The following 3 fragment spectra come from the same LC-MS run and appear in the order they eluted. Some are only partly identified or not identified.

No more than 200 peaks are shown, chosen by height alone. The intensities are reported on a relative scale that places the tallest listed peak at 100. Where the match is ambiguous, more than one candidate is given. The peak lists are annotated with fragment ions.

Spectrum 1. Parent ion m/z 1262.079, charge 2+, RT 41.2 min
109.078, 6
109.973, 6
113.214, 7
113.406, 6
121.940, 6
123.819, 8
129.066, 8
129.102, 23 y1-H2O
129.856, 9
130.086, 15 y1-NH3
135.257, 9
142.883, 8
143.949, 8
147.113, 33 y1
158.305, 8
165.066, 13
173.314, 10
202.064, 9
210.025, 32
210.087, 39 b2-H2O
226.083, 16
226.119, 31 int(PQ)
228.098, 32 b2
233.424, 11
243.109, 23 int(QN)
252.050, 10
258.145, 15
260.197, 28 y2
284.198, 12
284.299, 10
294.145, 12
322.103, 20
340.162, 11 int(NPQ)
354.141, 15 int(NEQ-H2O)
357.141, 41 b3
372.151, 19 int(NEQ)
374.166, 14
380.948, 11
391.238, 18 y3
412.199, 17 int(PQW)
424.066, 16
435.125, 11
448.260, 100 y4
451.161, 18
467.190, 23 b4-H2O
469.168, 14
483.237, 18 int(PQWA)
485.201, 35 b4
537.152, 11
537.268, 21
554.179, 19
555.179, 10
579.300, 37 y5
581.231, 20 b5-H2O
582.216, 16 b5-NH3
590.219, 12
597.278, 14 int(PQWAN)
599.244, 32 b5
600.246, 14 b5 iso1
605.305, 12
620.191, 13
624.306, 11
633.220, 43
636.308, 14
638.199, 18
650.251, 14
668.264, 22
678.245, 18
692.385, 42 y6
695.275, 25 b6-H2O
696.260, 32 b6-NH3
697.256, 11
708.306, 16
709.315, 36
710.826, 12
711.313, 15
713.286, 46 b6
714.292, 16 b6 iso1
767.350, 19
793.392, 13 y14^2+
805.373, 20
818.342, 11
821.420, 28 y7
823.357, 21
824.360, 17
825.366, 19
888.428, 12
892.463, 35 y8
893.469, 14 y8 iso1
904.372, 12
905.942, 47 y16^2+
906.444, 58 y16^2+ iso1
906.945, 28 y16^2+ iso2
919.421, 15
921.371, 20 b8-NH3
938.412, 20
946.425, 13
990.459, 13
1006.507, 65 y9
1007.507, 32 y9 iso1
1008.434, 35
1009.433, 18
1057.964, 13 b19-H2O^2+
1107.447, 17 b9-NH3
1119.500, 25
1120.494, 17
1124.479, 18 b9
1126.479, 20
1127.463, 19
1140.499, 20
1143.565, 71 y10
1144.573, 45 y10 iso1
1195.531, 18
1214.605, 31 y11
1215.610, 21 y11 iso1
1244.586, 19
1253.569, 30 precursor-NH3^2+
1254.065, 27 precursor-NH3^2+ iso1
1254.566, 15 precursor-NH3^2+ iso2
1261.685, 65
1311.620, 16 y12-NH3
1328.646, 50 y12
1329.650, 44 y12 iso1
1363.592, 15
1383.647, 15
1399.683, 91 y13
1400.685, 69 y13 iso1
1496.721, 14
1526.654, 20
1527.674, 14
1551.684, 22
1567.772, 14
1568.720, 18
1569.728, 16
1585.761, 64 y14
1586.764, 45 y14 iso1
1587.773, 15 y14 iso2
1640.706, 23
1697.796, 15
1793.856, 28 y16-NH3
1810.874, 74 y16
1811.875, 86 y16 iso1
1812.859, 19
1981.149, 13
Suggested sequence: [+42.0106]-ANEQNNPQWANAHNAELMGMLK (medium)

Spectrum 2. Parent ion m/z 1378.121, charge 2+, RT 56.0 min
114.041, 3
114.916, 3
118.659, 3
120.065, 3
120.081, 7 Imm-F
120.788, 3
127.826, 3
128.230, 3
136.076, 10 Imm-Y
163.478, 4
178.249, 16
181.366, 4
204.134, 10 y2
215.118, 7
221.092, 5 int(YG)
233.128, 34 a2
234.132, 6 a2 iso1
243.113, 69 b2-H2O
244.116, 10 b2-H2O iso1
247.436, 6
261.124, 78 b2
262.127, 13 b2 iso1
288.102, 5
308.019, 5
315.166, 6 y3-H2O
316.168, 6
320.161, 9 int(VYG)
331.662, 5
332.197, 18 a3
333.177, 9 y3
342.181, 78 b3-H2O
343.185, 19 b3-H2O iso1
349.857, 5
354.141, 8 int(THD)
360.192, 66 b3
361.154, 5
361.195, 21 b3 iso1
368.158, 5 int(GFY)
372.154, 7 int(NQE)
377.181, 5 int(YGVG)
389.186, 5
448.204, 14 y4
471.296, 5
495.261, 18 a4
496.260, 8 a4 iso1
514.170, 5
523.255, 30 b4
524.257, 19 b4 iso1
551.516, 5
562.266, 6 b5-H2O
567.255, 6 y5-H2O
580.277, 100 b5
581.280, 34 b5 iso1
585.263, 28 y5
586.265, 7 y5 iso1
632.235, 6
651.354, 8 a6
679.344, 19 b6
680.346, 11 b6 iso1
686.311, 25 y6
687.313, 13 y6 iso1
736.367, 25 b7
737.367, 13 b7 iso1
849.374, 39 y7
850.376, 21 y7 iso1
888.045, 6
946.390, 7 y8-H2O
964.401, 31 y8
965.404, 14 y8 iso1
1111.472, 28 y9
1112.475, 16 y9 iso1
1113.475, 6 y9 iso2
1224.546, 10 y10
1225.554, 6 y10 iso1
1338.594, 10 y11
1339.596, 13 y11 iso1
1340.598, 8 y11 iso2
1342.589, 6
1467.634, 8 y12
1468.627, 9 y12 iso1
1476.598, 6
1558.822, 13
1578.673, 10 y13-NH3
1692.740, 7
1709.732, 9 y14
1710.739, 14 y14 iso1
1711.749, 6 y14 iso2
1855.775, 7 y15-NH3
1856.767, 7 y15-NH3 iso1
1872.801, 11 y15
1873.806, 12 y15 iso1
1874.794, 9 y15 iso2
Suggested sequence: [+26.0157]-FSVYGVGFYNQENLFDYTHDEGK (fairly high)
Modifications: an acetaldehyde adduct on the N-terminus | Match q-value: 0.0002

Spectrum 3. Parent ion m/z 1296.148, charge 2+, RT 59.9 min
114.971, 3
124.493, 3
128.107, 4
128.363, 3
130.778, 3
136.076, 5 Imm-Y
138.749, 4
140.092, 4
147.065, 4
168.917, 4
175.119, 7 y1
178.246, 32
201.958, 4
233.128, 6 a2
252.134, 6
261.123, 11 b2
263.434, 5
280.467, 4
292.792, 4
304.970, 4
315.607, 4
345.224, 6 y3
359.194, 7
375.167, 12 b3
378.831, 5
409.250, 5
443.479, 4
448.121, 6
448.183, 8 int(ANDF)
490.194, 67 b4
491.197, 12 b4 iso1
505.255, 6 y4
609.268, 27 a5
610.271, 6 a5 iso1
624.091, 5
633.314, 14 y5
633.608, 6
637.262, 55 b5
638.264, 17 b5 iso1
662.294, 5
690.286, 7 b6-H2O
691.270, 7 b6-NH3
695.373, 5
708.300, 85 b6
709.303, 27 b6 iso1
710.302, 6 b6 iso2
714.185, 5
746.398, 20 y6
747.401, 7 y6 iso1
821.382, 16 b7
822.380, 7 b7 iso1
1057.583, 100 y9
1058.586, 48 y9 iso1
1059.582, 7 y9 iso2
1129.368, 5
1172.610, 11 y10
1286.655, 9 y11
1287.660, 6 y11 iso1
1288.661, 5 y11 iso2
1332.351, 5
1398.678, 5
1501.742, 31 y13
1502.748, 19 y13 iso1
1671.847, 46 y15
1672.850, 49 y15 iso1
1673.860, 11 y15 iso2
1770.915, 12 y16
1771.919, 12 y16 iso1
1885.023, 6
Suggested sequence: [+26.0157]-YANDFALVGLSQNDPTLLQC[+57.0215]GIR (fairly high)
Modifications: an acetaldehyde adduct on the N-terminus and carbamidomethylation on C20 | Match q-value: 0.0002

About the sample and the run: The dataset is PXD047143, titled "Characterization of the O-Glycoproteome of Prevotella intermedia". Sampled organism(s): Prevotella intermedia ATCC 25611 = DSM 20706. Proteins were digested with trypsin. Note that the instrument was Orbitrap Fusion Lumos.